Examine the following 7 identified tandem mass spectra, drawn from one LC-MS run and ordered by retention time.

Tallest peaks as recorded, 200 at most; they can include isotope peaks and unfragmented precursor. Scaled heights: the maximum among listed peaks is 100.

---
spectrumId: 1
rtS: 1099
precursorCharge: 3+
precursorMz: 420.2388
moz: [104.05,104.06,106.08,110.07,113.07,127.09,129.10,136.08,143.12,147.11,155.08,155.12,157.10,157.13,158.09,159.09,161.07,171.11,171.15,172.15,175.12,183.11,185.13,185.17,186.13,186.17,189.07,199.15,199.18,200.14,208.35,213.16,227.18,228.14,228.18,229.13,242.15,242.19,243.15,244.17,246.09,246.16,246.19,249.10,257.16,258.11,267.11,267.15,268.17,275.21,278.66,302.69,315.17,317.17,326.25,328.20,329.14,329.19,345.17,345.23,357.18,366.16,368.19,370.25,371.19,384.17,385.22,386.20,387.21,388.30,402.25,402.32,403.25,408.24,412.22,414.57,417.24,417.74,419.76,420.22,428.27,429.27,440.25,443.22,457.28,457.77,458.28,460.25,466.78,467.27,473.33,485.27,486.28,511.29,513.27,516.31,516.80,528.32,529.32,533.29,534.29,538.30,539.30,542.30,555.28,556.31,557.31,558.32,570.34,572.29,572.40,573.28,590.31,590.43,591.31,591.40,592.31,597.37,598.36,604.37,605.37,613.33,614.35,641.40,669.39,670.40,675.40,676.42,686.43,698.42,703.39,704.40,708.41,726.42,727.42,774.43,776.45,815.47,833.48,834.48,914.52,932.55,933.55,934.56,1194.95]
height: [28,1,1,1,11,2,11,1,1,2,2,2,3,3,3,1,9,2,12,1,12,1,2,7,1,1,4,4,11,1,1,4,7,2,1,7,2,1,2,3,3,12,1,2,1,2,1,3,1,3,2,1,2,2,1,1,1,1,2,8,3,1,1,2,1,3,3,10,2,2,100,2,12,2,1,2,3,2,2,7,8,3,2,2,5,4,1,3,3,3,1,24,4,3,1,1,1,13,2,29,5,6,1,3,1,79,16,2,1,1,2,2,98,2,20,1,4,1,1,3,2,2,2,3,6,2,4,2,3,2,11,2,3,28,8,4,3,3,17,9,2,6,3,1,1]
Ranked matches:
* KGEAVALGMGVAR (99%)
Mass error: +6.5 ppm
Matched intensity: 71%
Explained peaks:
175.12 → y1
246.16 → y2
345.23 → y3
402.25 → y4
533.29 → y5
267.15 → y5^2
590.31 → y6
703.39 → y7
774.43 → y8
186.13 → b2
315.17 → b3
386.20 → b4
485.27 → b5
556.31 → b6
278.66 → b6^2
669.39 → b7
726.42 → b8
158.09 → y1-NH3
229.13 → y2-NH3
328.20 → y3-NH3
385.22 → y4-NH3
573.28 → y6-NH3
368.19 → b4-H2O
538.30 → b6-H2O
708.41 → b8-H2O
457.28 → a5
528.32 → a6
641.40 → a7
698.42 → a8
414.57 → p-NH3^3
129.10 → GV-CO internal
143.12 → AV-CO internal
157.10 → GV internal
157.13 → AL-CO internal
161.07 → GM-CO internal
171.11 → AV internal
185.13 → AL internal
189.07 → GM internal
228.14 → GVA internal
242.15 → AVA internal
246.09 → GMG internal
258.11 → GEA internal
357.18 → GEAV internal
371.19 → EAVA internal
104.05 → imm(M)
387.21 → b4 isotope
403.25 → y4 isotope
458.28 → a5 isotope
486.28 → b5 isotope
529.32 → a6 isotope
539.30 → b6-H2O isotope
557.31 → b6 isotope
558.32 → b6 2nd isotope
591.31 → y6 isotope
670.40 → b7 isotope
704.40 → y7 isotope
727.42 → b8 isotope
Probably co-isolated: ILVVGTATDIKK, 3+, precursor 419.93. Ions: y1 147.11, b2 227.18, y2 275.21, b3 326.25, y3 388.30, y5 604.37, y6 675.40, y7 776.45, y8 833.48, y9 932.55

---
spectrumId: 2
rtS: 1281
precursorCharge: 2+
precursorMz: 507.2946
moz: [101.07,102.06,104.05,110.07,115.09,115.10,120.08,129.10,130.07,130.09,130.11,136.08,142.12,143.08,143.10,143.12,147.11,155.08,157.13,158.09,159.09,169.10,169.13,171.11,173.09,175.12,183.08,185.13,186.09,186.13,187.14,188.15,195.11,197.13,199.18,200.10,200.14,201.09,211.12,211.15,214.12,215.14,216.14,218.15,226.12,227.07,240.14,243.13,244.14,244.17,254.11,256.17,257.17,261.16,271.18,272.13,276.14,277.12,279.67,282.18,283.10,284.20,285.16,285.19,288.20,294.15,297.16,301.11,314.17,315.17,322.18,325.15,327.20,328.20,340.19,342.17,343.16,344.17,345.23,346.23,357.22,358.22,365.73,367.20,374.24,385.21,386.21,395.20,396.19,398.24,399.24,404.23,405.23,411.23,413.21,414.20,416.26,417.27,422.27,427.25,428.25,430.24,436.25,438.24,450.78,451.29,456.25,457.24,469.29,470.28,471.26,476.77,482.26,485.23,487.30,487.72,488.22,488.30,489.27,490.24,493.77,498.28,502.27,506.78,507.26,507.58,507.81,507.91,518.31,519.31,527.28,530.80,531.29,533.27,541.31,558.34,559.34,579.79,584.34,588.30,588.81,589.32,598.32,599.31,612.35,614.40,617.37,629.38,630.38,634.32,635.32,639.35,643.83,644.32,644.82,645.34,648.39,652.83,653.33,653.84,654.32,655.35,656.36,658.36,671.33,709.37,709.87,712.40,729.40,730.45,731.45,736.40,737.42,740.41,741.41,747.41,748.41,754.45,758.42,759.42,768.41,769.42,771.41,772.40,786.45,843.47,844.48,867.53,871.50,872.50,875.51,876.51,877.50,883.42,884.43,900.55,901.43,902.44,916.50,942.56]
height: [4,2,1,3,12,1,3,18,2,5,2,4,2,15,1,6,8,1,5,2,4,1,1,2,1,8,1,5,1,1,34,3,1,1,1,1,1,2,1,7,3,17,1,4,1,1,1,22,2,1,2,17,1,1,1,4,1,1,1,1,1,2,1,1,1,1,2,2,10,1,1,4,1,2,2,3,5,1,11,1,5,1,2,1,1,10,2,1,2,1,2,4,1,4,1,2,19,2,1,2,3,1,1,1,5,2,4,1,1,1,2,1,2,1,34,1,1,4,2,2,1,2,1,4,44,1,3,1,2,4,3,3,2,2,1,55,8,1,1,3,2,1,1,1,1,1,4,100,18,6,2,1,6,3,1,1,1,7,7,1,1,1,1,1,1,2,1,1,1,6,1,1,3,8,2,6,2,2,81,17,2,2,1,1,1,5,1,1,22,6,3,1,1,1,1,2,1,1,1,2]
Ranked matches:
* AALEAAAAGLR (99%)
Mass error: +8.0 ppm
Matched intensity: 59%
Explained peaks:
175.12 → y1
288.20 → y2
345.23 → y3
416.26 → y4
487.30 → y5
558.34 → y6
279.67 → y6^2
629.38 → y7
758.42 → y8
871.50 → y9
436.25 → y9^2
143.08 → b2
256.17 → b3
385.21 → b4
456.25 → b5
527.28 → b6
598.32 → b7
158.09 → y1-NH3
271.18 → y2-NH3
328.20 → y3-NH3
399.24 → y4-NH3
470.28 → y5-NH3
541.31 → y6-NH3
612.35 → y7-NH3
740.41 → y8-H2O
427.25 → y9-H2O^2
367.20 → b4-H2O
115.09 → a2
357.22 → a4
428.25 → a5
143.12 → GL-CO internal
157.13 → AL-CO internal
171.11 → GL internal
173.09 → EA-CO internal
183.08 → EA-H2O internal
185.13 → AL internal
200.10 → AAG internal
201.09 → EA internal
214.12 → AAA internal
243.13 → LE internal
254.11 → EAA-H2O internal
272.13 → EAA internal
285.16 → AAAA internal
314.17 → ALE internal
343.16 → EAAA internal
102.06 → imm(E)
244.14 → LE internal isotope
257.17 → b3 isotope
315.17 → ALE internal isotope
346.23 → y3 isotope
358.22 → a4 isotope
386.21 → b4 isotope
417.27 → y4 isotope
488.30 → y5 isotope
559.34 → y6 isotope
630.38 → y7 isotope
741.41 → y8-H2O isotope
759.42 → y8 isotope
872.50 → y9 isotope
Probably co-isolated: TIEDGQKITEWAK, 3+, precursor 506.93. Ions: y1 147.11, b2 215.14, y2 218.15, y3 404.23, y4 533.27, y5 634.32, y6 747.41, y7 875.51

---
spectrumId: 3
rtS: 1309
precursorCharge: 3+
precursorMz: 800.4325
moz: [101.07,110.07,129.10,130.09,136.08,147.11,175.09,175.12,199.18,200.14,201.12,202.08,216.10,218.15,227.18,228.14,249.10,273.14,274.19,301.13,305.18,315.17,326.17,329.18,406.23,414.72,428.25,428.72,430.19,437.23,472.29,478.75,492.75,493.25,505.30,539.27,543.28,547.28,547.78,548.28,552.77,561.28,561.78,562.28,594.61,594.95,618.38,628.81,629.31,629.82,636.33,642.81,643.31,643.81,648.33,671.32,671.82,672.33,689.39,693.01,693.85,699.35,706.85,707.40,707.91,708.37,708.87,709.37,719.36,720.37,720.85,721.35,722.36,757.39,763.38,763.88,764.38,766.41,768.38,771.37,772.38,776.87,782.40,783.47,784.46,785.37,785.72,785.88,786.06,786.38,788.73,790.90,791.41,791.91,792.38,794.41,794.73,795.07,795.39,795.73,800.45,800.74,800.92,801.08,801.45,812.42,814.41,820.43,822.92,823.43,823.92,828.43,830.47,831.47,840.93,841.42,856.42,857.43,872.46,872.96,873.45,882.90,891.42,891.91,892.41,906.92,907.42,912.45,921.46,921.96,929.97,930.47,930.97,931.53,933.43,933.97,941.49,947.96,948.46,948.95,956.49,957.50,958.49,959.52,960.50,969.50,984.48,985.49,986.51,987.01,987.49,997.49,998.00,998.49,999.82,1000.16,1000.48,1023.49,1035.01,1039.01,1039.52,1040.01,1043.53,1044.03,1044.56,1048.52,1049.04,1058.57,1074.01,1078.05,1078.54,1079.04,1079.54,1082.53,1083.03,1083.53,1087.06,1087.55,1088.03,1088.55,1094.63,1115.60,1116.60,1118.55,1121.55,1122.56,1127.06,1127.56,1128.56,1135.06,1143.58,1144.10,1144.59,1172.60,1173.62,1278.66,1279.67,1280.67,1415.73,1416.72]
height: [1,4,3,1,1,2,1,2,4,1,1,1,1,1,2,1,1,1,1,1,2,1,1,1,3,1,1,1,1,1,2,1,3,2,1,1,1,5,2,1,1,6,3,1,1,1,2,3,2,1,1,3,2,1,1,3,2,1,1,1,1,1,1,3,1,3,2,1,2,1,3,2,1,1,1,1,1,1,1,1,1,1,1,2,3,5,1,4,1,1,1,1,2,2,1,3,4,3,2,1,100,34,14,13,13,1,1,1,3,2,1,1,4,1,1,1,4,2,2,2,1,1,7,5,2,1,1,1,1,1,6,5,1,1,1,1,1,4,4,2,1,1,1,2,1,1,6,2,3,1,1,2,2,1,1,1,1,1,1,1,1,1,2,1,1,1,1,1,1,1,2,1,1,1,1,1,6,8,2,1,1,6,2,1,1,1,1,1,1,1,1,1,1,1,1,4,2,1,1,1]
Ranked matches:
* ILSNIDVNNNEELNKASKEVR (90%)
Mass error: +12.7 ppm
Matched intensity: 12%
Explained peaks:
175.12 → y1
274.19 → y2
689.39 → y6
931.53 → y8
822.92 → y14^2
872.46 → y15^2
929.97 → y16^2
986.51 → y17^2
1043.53 → y18^2
1087.06 → y19^2
1143.58 → y20^2
227.18 → b2
428.25 → b4
757.39 → y13-NH3^2
814.41 → y14-NH3^2
921.46 → y16-NH3^2
1035.01 → y18-NH3^2
1078.05 → y19-H2O^2
1078.54 → y19-NH3^2
199.18 → a2
794.41 → p-H2O^3
430.19 → SNID internal
823.43 → y14^2 isotope
823.92 → y14^2 2nd isotope
872.96 → y15^2 isotope
921.96 → y16-NH3^2 isotope
930.47 → y16^2 isotope
987.01 → y17^2 isotope
1044.03 → y18^2 isotope
1079.04 → y19-NH3^2 isotope
1079.54 → y19-NH3^2 2nd isotope

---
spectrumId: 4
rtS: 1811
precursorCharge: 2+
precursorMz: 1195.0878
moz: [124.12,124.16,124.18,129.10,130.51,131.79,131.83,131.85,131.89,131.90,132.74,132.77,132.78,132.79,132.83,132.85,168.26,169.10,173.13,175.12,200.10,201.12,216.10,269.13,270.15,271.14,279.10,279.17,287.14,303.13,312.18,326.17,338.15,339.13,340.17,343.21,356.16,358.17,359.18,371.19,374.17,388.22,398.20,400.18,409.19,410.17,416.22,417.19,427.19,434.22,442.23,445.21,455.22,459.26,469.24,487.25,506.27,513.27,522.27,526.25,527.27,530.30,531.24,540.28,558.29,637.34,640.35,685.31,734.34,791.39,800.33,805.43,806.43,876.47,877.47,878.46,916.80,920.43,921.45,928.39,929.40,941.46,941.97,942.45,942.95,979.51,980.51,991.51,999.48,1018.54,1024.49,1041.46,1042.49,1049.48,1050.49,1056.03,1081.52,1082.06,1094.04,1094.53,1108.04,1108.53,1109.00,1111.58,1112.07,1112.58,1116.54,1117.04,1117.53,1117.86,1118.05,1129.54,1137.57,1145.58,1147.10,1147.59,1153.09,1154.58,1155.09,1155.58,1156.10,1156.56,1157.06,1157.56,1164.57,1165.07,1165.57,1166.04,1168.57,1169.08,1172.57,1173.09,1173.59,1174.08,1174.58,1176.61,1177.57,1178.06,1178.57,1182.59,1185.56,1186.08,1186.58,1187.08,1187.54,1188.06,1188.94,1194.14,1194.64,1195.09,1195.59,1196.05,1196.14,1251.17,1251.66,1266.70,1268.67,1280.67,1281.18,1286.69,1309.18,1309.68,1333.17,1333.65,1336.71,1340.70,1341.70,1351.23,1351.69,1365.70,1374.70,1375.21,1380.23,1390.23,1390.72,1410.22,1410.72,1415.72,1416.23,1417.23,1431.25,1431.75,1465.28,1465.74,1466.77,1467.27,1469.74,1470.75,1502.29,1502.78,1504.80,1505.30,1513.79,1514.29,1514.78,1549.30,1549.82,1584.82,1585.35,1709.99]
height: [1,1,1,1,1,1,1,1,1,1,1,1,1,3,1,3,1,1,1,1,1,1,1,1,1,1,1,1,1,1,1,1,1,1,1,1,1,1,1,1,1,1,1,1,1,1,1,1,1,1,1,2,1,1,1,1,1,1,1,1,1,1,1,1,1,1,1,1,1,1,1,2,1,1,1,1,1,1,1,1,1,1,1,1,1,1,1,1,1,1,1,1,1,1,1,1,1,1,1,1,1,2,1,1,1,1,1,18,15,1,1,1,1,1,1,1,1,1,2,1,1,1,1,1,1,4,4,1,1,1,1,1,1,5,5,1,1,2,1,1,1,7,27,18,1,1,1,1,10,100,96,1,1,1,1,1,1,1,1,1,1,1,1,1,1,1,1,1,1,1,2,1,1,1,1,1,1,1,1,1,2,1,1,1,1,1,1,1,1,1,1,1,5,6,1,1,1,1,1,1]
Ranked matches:
* RMENFIEEQQFFAGRYPAR (90%)
Mass error: +7.4 ppm
Matched intensity: 66%
Explained peaks:
175.12 → y1
343.21 → y3
506.27 → y4
1340.70 → y11
1469.74 → y12
1117.04 → y18^2
417.19 → b3
531.24 → b4
791.39 → b6
920.43 → b7
1049.48 → b8
942.45 → b15^2
1108.04 → b18^2
921.45 → y15-NH3^2
1042.49 → y17-H2O^2
1108.53 → y18-NH3^2
1186.08 → p-H2O^2
1186.58 → p-NH3^2
1195.09 → p^2
169.10 → PA internal
1050.49 → b8 isotope
1187.08 → p-NH3^2 isotope
1195.59 → p^2 isotope
1341.70 → y11 isotope
1470.75 → y12 isotope
Probably co-isolated: DYIDGGLGNDTIIIQDNSGDHR, 2+, precursor 1194.57. Ions: b2 279.10, y2 312.18, y6 685.31, b7 734.34, y7 800.33, y8 928.39

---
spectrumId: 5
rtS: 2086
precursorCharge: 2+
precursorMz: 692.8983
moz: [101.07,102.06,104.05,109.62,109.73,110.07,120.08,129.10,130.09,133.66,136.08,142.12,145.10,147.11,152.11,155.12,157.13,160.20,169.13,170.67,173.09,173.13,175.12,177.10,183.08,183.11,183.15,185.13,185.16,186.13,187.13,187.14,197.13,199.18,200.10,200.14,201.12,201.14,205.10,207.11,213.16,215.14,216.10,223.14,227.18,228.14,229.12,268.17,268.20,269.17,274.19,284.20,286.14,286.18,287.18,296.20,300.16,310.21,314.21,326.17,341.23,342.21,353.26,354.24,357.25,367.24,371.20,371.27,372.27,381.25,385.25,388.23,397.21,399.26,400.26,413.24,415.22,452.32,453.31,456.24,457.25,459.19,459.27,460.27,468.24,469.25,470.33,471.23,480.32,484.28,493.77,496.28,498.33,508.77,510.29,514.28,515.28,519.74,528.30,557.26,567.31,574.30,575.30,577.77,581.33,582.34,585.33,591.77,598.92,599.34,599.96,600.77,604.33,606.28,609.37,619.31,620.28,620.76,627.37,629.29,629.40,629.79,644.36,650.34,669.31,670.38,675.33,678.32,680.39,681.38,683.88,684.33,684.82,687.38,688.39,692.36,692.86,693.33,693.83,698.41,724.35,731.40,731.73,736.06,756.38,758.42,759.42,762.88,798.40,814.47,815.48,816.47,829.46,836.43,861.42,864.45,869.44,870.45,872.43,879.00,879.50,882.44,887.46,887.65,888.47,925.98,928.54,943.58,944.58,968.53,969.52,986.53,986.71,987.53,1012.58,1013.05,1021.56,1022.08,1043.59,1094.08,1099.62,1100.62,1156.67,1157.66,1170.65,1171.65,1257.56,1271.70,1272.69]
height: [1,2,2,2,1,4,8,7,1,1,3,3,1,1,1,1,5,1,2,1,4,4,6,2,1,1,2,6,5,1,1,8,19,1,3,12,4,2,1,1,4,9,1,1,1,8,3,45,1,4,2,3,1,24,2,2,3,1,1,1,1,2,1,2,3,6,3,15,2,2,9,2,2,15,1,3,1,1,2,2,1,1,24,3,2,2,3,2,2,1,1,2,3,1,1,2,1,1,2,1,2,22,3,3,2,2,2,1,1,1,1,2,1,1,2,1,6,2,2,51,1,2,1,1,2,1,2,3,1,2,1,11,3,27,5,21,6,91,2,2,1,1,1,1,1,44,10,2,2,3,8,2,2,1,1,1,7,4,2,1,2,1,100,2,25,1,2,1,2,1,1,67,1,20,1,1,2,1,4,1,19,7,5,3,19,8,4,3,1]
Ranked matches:
* LTALVEALDANVR (99%)
Mass error: +7.1 ppm
Matched intensity: 60%
Explained peaks:
175.12 → y1
274.19 → y2
388.23 → y3
459.27 → y4
574.30 → y5
687.38 → y6
758.42 → y7
887.46 → y8
986.53 → y9
493.77 → y9^2
1099.62 → y10
1170.65 → y11
1271.70 → y12
215.14 → b2
286.18 → b3
399.26 → b4
498.33 → b5
627.37 → b6
698.41 → b7
557.26 → y5-NH3
869.44 → y8-H2O
197.13 → b2-H2O
268.17 → b3-H2O
381.25 → b4-H2O
480.32 → b5-H2O
609.37 → b6-H2O
187.14 → a2
371.27 → a4
470.33 → a5
145.10 → TA-CO internal
157.13 → AL-CO internal
173.09 → TA internal
185.13 → AL internal
185.16 → LV-CO internal
201.12 → VE-CO internal
213.16 → LV internal
229.12 → VE internal
284.20 → ALV internal
300.16 → VEA internal
342.21 → LVE internal
385.25 → TALV internal
102.06 → imm(E)
269.17 → b3-H2O isotope
287.18 → b3 isotope
372.27 → a4 isotope
400.26 → b4 isotope
460.27 → y4 isotope
575.30 → y5 isotope
688.39 → y6 isotope
759.42 → y7 isotope
870.45 → y8-H2O isotope
888.47 → y8 isotope
987.53 → y9 isotope
1100.62 → y10 isotope
1171.65 → y11 isotope
1272.69 → y12 isotope

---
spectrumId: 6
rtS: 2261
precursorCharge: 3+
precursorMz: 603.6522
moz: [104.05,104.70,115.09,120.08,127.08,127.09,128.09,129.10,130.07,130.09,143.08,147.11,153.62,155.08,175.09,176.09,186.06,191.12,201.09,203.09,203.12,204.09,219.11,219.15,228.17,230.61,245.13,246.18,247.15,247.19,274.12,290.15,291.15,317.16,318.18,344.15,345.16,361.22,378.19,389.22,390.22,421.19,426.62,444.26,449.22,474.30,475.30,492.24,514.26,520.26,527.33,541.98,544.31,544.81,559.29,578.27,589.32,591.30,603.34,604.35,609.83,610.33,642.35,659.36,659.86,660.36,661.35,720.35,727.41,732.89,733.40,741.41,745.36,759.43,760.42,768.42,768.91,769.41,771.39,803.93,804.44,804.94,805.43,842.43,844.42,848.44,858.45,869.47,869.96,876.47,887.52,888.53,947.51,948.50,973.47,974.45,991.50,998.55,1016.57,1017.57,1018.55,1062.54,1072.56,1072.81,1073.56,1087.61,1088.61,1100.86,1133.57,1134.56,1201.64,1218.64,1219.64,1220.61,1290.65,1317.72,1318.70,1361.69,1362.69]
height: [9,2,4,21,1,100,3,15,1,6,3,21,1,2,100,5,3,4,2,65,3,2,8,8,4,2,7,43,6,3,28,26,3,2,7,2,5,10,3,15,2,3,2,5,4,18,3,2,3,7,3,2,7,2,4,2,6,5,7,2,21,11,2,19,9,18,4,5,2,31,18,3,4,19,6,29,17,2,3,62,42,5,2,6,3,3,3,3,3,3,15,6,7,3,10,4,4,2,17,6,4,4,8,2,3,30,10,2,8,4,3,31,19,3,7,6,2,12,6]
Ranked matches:
* AMAAFVMAEKVADIDVK (99%)
Mass error: +7.5 ppm
Matched intensity: 73%
Explained peaks:
147.11 → y1
246.18 → y2
474.30 → y4
589.32 → y5
660.36 → y6
759.43 → y7
887.52 → y8
444.26 → y8^2
1016.57 → y9
1087.61 → y10
544.31 → y10^2
1218.64 → y11
609.83 → y11^2
1317.72 → y12
659.36 → y12^2
732.89 → y13^2
768.42 → y14^2
803.93 → y15^2
203.09 → b2
274.12 → b3
345.16 → b4
591.30 → b6
129.10 → y1-H2O
130.09 → y1-NH3
228.17 → y2-H2O
642.35 → y6-H2O
741.41 → y7-H2O
998.55 → y9-H2O
175.09 → a2
317.16 → a4
115.09 → AA-CO internal
143.08 → AA internal
191.12 → AF-CO internal
201.09 → AE internal
219.11 → AF internal
219.15 → FV-CO internal
247.15 → FV internal
290.15 → AAF internal
318.18 → AFV internal
344.15 → DID internal
378.19 → FVM internal
389.22 → AAFV internal
449.22 → AFVM internal
104.05 → imm(M)
120.08 → imm(F)
176.09 → a2 isotope
204.09 → b2 isotope
247.19 → y2 isotope
291.15 → AAF internal isotope
390.22 → AAFV internal isotope
475.30 → y4 isotope
544.81 → y10^2 isotope
610.33 → y11^2 isotope
659.86 → y12^2 isotope
733.40 → y13^2 isotope
768.91 → y14^2 isotope
804.44 → y15^2 isotope
804.94 → y15^2 2nd isotope
888.53 → y8 isotope
1017.57 → y9 isotope
1088.61 → y10 isotope

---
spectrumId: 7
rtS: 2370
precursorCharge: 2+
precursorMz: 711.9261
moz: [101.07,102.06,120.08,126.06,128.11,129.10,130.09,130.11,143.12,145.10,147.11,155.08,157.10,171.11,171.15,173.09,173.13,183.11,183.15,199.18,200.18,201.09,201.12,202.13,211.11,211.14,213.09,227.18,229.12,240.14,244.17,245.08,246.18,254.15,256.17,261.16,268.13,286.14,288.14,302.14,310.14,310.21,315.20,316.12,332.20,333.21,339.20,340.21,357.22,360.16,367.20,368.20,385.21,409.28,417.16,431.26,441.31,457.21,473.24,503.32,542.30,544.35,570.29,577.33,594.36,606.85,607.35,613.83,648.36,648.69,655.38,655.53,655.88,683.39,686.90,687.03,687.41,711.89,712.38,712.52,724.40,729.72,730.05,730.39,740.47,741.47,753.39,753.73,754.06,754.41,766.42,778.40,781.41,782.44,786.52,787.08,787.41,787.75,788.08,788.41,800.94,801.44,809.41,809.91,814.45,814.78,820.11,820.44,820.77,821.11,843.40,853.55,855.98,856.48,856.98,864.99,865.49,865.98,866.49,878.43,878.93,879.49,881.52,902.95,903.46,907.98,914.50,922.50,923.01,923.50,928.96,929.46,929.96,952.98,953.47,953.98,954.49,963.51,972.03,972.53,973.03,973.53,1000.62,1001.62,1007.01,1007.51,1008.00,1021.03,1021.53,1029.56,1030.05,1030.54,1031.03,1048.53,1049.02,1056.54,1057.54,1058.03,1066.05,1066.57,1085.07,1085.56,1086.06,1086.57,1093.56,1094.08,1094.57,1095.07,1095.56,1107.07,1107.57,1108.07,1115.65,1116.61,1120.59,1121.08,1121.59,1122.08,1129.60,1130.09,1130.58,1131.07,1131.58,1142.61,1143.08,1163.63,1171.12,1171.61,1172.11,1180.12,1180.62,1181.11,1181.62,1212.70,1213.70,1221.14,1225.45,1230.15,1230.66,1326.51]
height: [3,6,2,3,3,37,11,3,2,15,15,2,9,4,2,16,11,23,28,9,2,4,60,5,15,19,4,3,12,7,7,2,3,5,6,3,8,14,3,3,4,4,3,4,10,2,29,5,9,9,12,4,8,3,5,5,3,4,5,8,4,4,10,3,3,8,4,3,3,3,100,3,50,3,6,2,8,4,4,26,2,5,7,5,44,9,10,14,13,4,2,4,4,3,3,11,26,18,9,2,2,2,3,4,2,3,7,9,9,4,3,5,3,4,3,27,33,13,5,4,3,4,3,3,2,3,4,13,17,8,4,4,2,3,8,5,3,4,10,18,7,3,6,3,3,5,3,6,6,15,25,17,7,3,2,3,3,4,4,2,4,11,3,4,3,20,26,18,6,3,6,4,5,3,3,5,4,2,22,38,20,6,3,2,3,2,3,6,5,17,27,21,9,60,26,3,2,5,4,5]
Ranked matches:
* LPPDFIPVLVGQK (99%)
Mass error: +6.6 ppm
Matched intensity: 28%
Explained peaks:
147.11 → y1
332.20 → y3
431.26 → y4
544.35 → y5
740.47 → y7
853.55 → y8
1000.62 → y9
1115.65 → y10
1212.70 → y11
606.85 → y11^2
655.38 → y12^2
211.14 → b2
570.29 → b5
129.10 → y1-H2O
130.09 → y1-NH3
183.15 → a2
542.30 → a5
310.14 → PPD internal
310.21 → IPV internal
360.16 → PDF internal
409.28 → PVLV internal
457.21 → PPDF internal
473.24 → PDFI internal
594.36 → PVLVGQ internal
101.07 → imm(Q)
120.08 → imm(F)
130.11 → y1-H2O isotope
607.35 → y11^2 isotope
655.88 → y12^2 isotope
741.47 → y7 isotope
1001.62 → y9 isotope
1213.70 → y11 isotope
Probably co-isolated: EVGVVTAEDVDGLADRIVERTDGLSVK, 4+, precursor 711.38. Ions: b2 229.12, y2 246.18, b3 286.14, y3 333.21, b4 385.21, y5 503.32

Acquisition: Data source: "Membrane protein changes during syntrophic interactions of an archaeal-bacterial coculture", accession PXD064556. The study covers Nitratidesulfovibrio vulgaris str. Hildenborough and Methanococcus maripaludis S2. The proteins had been digested by trypsin. Instrument = Orbitrap Exploris 480; fragmentation = HCD.